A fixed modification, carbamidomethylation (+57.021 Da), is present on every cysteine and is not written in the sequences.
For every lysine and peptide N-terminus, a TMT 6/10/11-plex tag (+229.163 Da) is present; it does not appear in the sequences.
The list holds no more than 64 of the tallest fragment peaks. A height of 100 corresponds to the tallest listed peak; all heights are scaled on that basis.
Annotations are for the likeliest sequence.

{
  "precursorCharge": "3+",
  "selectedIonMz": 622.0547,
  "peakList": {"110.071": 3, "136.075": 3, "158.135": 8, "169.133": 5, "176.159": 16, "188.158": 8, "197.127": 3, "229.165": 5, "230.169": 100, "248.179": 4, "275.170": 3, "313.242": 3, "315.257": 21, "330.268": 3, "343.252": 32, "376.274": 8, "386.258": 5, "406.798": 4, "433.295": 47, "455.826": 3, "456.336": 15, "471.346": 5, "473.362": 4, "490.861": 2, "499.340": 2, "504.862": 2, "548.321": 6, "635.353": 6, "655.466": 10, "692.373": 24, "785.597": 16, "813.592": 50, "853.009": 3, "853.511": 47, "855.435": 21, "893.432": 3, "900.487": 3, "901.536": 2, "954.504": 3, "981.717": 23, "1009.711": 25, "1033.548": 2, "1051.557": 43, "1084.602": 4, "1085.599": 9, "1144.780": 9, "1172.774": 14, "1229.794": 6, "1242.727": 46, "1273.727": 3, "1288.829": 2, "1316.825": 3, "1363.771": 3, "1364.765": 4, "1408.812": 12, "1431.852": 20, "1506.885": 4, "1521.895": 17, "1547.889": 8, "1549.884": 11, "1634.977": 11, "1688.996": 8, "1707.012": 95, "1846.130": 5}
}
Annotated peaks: 230.17 = intact tag; 813.59 = b3; 433.30 = y2; 1051.56 = y8; 343.25 = b1; 1009.71 = b5; 692.37 = y5; 981.72 = a5; 855.44 = y6; 315.26 = a1; 1431.85 = b9; 1521.90 = y10; 785.60 = a3; 456.34 = b2; 1172.77 = b6; 1408.81 = y9; 1144.78 = a6; 376.27 = y1; 635.35 = y4; 548.32 = y3; 1229.79 = b7; 471.35 = LK internal; 169.13 = PV-CO internal; 136.08 = immonium Y; 954.50 = y7; 455.83 = b4 2+; 197.13 = PV internal; 1316.83 = b8; 1288.83 = a8; 1033.55 = y8-H2O
Rank 1: ILKPVYGSDGK
Match confidence: almost certain, 99%
Theoretical neutral mass: 1863.1438 Da | Error: -0.8 ppm | Explained intensity: 61% | Bonds covered: 10 of 10 | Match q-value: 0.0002

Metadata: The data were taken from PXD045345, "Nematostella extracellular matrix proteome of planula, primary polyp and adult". Sample source (organism): Nematostella vectensis. Recorded for this sample: material: decellularized mesoglea (extracellular matrix). Cleavage enzyme: trypsin. The instrument used was Q Exactive.